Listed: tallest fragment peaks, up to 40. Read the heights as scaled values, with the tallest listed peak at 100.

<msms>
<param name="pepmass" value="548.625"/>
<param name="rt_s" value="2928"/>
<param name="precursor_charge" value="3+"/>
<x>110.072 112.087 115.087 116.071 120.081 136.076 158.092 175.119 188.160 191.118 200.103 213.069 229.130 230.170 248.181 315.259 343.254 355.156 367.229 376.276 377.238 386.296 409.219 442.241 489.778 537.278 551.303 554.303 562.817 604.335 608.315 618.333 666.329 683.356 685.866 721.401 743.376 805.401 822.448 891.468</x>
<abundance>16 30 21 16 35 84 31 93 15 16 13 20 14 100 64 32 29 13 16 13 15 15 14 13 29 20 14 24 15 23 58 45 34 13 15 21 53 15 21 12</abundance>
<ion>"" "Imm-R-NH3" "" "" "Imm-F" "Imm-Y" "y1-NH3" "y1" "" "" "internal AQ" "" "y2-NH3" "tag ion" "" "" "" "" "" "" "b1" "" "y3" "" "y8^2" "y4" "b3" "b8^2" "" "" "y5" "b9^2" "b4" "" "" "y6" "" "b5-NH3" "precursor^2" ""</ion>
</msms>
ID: [TMT6plex]-FSSDRTIAQYAR
Reliability: almost certain, 99%
Modifications: a TMT 6/10/11-plex tag on the N-terminus | Formula: C69[13C]4H115N20[15N]O22 | Monoisotopic mass: 1642.8630 Da | Explained intensity: 62% | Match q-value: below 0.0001 | Neutral mass: 1642.853 Da | Order taken from the database: R5-T6, Y10-A11

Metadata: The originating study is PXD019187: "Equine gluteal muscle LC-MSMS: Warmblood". The sample originates from Equus caballus. Conditions of this sample: strain: Warmblood; material: gluteus medius muscle; mixed groups: myofibrillar myopathy and control horses in one TMT10 set; extract: RIPA buffer protein extract, tryptic peptides. Proteins were cut into peptides with trypsin. For these measurements the instrument was Q Exactive HF.